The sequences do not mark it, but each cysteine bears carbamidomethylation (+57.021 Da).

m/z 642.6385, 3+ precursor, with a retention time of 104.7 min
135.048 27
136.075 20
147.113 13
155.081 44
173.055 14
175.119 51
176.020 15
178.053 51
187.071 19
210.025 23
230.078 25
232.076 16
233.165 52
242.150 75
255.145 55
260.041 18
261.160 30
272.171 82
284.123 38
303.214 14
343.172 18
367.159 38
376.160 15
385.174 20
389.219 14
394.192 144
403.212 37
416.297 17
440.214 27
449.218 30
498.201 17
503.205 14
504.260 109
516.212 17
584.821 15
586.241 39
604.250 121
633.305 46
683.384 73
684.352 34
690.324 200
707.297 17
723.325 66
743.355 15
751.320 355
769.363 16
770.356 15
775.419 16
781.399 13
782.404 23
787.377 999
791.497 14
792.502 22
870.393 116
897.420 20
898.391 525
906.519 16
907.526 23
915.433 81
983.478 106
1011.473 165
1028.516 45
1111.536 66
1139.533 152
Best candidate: RGECTFFLQPGETMPR (prob. 99%)
Modified residues: only the fixed ones
Cleavages seen: 13 of 15
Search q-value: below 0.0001
Source protein: Major vault protein (LtaPh_0500700, A0A640KE01)
Protein positions: 304-319
Protein's organism: Leishmania tarentolae
Residues whose order the peaks leave open: R1-E3
Fragment assignments: 175.12 (y1); 272.17 (y2); 403.21 (y3); 504.26 (y4); 633.31 (y5); 690.32 (y6); 787.38 (y7); 394.19 (y7(2+)); 915.43 (y8); 1028.52 (y9); 343.17 (b3); 503.21 (b4); 604.25 (b5); 751.32 (b6); 376.16 (b6(2+)); 898.39 (b7); 1011.47 (b8); 1139.53 (b9); 255.15 (y2-NH3); 769.36 (y7-H2O); 770.36 (y7-NH3); 897.42 (y8-H2O); 449.22 (y8-H2O(2+)); 586.24 (b5-H2O); 367.16 (b6-H2O(2+)); 723.33 (a6); 870.39 (a7); 983.48 (a8); 1111.54 (a9); 155.08 (int PG); 187.07 (int GE); 233.17 (int FL-CO); 242.15 (int LQ); 261.16 (int FL); 284.12 (int PGE); 385.17 (int PGET); 389.22 (int FLQ); 516.21 (int PGETM)

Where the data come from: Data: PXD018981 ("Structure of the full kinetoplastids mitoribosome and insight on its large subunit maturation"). Species in the dataset: Leishmania tarentolae and Trypanosoma cruzi cruzi. The enzyme used for digestion was trypsin. Run on Q Exactive, fragmented with HCD.